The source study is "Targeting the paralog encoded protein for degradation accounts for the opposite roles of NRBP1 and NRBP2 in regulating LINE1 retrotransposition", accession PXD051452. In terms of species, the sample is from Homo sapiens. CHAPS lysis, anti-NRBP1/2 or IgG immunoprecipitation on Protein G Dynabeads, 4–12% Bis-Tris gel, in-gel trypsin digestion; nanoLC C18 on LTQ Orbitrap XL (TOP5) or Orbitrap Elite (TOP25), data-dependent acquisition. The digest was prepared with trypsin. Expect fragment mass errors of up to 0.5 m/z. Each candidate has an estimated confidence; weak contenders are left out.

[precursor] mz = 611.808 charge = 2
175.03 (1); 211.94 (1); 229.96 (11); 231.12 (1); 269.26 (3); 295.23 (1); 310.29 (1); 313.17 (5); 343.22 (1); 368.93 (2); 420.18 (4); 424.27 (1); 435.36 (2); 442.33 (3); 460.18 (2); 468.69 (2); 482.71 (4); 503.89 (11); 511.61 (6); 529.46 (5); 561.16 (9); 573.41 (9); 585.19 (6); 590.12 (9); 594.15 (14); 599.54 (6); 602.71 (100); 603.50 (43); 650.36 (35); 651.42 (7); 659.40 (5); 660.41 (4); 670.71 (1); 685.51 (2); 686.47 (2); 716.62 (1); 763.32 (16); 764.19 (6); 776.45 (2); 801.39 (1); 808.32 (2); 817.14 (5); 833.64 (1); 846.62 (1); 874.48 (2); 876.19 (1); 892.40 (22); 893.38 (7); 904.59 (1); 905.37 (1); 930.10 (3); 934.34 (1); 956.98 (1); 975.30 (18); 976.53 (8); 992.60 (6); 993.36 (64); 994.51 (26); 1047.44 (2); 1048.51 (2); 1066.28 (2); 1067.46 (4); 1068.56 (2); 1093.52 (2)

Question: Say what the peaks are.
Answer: b2+ (229.96), b3-H2O+ (313.17), y3+ (420.18), b4-H2O+ (442.33), b4+ (460.18), y9++ (561.16), b5+ (573.41), parent-H2O++ (602.71), y5+ (650.36), y5+ M+1 (651.42), y6+ (763.32), y6+ M+1 (764.19), y7+ (892.40), y7+ M+1 (893.38), y8-H2O+ (975.30), y8+ (993.36), y8+ M+1 (994.51)

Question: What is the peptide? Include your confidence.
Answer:
1) TKTEISE(me)MNR | 90%

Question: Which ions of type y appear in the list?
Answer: y3, y5, y6, y7, y8 and y9.

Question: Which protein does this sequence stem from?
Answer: Keratin, type II cytoskeletal 8 (KRT8, P05787), residues 303 to 312.